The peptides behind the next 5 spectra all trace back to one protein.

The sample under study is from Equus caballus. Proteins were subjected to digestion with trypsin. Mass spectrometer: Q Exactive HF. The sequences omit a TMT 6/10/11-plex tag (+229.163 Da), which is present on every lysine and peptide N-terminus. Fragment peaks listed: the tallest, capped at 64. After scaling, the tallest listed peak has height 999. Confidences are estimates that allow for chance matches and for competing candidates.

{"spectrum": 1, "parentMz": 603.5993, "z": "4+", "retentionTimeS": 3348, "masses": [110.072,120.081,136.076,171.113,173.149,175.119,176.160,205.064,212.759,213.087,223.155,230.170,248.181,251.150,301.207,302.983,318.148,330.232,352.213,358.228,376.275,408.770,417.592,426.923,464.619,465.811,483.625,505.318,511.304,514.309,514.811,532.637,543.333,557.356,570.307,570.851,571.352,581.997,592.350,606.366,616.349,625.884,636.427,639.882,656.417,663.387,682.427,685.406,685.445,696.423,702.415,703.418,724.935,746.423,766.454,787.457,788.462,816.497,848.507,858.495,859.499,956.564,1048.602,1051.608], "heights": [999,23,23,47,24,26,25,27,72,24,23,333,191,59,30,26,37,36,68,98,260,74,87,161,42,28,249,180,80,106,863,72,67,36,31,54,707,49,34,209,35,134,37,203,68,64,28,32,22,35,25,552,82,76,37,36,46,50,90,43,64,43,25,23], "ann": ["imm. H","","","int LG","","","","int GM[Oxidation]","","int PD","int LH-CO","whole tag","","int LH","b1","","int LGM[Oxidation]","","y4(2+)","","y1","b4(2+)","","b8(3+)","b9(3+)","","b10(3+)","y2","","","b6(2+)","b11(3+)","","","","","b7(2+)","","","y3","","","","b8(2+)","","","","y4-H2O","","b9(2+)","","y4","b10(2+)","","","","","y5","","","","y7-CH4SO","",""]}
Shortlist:
1. AASKPDLHLGM[Oxidation]LPTEK: 99%
Further peaks fit a co-eluting peptide: VVDLMAHM[Oxidation]ASKE, charge 3, m/z 602.32; its peaks: b3 (543.333), y3 (592.350), b4 (656.417), y4 (663.387), b5 (787.457), b6 (858.495)

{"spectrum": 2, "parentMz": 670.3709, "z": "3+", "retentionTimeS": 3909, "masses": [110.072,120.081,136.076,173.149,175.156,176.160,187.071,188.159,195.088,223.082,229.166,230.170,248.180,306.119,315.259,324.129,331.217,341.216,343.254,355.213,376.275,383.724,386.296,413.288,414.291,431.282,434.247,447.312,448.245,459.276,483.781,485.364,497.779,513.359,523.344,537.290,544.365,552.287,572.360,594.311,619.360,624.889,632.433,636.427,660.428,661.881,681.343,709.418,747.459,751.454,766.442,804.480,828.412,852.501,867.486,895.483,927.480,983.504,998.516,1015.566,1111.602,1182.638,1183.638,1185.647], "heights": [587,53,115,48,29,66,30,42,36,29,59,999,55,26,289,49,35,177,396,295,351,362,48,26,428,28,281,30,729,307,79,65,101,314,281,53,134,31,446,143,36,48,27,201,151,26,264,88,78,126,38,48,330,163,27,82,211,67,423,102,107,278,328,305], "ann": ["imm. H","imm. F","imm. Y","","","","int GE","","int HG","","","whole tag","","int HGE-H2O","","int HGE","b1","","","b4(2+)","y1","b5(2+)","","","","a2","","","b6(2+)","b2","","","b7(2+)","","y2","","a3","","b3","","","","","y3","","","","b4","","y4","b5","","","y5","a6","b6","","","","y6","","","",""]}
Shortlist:
1. TQIHGEVYTDLFK: 99%

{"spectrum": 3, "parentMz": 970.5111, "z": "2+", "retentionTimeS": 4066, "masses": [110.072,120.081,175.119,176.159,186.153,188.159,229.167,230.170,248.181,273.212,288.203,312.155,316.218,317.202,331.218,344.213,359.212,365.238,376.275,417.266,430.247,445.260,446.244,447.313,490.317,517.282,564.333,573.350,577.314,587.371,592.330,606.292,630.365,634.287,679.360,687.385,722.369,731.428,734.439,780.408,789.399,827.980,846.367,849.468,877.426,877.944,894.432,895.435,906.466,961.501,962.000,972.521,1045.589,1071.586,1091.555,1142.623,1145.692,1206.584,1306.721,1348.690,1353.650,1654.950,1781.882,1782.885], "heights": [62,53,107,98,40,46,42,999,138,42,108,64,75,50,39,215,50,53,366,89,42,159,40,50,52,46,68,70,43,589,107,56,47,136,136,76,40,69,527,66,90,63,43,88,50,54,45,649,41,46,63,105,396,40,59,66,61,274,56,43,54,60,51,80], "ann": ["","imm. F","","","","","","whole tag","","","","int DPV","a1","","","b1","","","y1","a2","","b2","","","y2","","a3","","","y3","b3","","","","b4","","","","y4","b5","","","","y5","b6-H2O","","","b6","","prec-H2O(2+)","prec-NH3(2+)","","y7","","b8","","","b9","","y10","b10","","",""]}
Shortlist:
1. NTFSTDPVDFPNK: 99%

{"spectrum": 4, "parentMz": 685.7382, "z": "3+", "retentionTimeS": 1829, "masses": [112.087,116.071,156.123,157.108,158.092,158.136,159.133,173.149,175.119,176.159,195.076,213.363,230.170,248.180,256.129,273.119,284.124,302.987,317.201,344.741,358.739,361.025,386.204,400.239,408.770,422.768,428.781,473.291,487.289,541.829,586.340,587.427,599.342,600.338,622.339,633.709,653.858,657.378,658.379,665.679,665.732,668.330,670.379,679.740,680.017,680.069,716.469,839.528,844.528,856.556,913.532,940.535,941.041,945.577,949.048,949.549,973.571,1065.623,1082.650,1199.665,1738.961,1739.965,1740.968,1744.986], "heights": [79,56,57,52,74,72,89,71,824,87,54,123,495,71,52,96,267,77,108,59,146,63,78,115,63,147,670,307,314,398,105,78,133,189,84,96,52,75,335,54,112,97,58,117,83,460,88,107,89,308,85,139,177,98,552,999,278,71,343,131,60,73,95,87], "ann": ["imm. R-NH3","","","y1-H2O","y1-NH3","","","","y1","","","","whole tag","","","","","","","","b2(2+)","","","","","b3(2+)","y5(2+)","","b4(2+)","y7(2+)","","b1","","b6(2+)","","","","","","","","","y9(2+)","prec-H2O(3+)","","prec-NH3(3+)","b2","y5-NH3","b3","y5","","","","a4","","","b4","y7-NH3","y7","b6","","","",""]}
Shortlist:
1. KEQEPEPVKQR: 99%

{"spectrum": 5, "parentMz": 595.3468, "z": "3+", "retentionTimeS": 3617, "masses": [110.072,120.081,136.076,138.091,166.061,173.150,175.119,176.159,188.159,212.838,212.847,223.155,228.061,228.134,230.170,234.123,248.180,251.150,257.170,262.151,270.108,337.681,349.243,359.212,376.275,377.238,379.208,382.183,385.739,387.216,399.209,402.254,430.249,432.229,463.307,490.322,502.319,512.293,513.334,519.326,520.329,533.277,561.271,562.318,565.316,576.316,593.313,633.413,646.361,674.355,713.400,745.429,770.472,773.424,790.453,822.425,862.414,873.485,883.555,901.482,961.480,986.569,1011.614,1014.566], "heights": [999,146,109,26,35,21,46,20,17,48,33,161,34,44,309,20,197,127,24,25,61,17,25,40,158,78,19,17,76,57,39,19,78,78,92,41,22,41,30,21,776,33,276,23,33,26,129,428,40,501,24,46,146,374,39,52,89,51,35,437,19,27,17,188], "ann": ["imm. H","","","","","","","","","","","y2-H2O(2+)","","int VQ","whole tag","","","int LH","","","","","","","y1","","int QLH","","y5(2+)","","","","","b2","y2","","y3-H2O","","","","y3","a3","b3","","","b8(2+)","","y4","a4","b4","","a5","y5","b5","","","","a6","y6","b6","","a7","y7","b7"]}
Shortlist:
1. SDELVQLHIGSK: 99%

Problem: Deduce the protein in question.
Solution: Protein phosphatase 1 regulatory subunit 3A (PPP1R3A, A0A5F5Q4B8).

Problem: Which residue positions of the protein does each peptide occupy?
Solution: KEQEPEPVKQR (236-246), NTFSTDPVDFPNK (373-385), TQIHGEVYTDLFK (392-404), SDELVQLHIGSK (457-468), AASKPDLHLGMLPTEK (889-904).

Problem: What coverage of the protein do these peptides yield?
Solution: The peptides include 65 of the 1152 residues of the protein (6%).